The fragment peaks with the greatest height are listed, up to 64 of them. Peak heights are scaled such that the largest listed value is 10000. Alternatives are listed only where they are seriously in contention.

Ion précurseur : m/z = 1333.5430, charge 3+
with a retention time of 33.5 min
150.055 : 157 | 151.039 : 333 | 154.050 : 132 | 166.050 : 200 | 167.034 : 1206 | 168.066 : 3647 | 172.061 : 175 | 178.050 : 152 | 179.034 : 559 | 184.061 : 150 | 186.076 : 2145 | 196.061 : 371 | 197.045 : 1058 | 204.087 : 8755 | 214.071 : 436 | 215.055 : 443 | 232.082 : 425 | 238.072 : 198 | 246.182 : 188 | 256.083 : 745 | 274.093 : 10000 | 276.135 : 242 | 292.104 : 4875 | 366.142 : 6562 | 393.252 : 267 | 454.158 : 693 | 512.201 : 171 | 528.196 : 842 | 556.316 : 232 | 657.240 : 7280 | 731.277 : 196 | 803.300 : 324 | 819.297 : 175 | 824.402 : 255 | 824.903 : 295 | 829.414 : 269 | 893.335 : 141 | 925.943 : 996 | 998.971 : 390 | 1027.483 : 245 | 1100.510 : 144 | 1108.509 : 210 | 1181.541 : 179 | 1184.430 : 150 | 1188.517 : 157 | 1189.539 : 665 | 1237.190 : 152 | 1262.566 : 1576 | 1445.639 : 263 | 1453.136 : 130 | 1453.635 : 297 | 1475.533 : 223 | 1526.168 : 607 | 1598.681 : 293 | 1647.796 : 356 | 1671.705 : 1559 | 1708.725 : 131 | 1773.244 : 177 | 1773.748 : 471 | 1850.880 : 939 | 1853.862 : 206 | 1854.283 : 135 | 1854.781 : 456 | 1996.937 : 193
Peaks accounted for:
| m/z | ion |
|---|---|
| 246.182 | y2 +VK |
| 393.252 | y3 +F |
| 556.316 | y4 +Y |
| 829.414 | y7 +GSE |
| 168.066 | oxonium HexNAc-2H2O |
| 186.076 | oxonium HexNAc-H2O |
| 204.087 | oxonium HexNAc |
| 274.093 | oxonium NeuAc-H2O |
| 292.104 | oxonium NeuAc |
| 366.142 | oxonium HexHexNAc |
| 512.201 | oxonium HexHexNAcFuc |
| 528.196 | oxonium Hex2HexNAc |
| 657.240 | oxonium HexHexNAcNeuAc |
| 824.402 | Y0++ |
| 925.943 | Y1++ |
| 998.971 | Y1+Fuc++ |
| 1027.483 | Y2++ |
| 1100.510 | Y2+Fuc++ |
| 1108.509 | Y3++ |
| 1189.539 | Y4++ |
| 1647.796 | Y0 |
| 1850.880 | Y1 |
| 1996.937 | Y1+Fuc |
| 276.135 | FQ internal |
| 824.903 | Y0++ isotope |
ID: LAFQNMN[+2350.8304]GSEYFVK
Conf.: 90%
Competing matches: none
Molecular formula: C165H256N24O87S; Calculated monoisotopic mass: 3997.6066 Da; Error: +0.1 ppm; Cleavages seen: 4 of 13; Protein: Mesothelin (MSLN, Q13421); Position in protein: 490-503; Organism: Homo sapiens; Precursor neutral mass: 3997.607 Da

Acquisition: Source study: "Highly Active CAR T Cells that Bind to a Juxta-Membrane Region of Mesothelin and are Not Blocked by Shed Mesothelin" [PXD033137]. Organism: Homo sapiens. Experimental condition: extract: anti-MSLN affinity-purified shed MSLN, trypsin digest; fraction: fraction 4. Digestion was done with trypsin. The peptides were measured on Orbitrap Fusion.